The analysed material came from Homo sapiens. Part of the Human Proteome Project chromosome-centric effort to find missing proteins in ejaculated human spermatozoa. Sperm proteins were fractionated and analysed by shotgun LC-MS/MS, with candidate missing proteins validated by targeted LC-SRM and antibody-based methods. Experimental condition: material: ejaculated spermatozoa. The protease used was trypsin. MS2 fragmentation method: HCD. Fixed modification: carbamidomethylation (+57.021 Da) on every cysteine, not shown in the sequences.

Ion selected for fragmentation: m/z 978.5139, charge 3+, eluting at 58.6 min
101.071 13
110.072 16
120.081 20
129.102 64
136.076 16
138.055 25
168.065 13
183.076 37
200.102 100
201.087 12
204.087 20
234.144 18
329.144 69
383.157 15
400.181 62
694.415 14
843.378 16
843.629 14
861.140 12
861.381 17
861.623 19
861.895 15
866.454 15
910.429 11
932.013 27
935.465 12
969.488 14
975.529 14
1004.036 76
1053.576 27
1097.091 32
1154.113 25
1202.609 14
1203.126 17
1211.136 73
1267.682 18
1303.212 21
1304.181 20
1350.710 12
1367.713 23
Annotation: 234.14 y2+ | 694.42 y6+ | 866.45 y8+ | 1350.71 y12+ | 932.01 y17++ | 975.53 y18++ | 1004.04 y19++ | 1053.58 y20++ | 1097.09 y21++ | 1154.11 y22++ | 1211.14 y23++ | 1267.68 y24++ | 1303.21 y25++ | 1367.71 y26++ | 200.10 b2+ | 329.14 b3+ | 400.18 b4+ | 129.10 y1-H2O+ | 1202.61 y23-NH3++ | 183.08 b2-NH3+ | 383.16 b4-NH3+ | 910.43 b9-NH3+ | 201.09 int. EA | 101.07 immonium Q | 120.08 immonium F
Top hit: AQEAINNSVGSPSSIKLENKGDLSFLSK
Match confidence: 99%
Elemental formula: C126H209N35O45
Share of listed intensity explained: 77%
Bonds covered: 14 of 27
Source protein: Outer dynein arm-docking complex subunit 4 (ODAD4, Q96NG3)
Protein positions: 123-150
Organism: Homo sapiens
Measured neutral mass: 2932.520 Da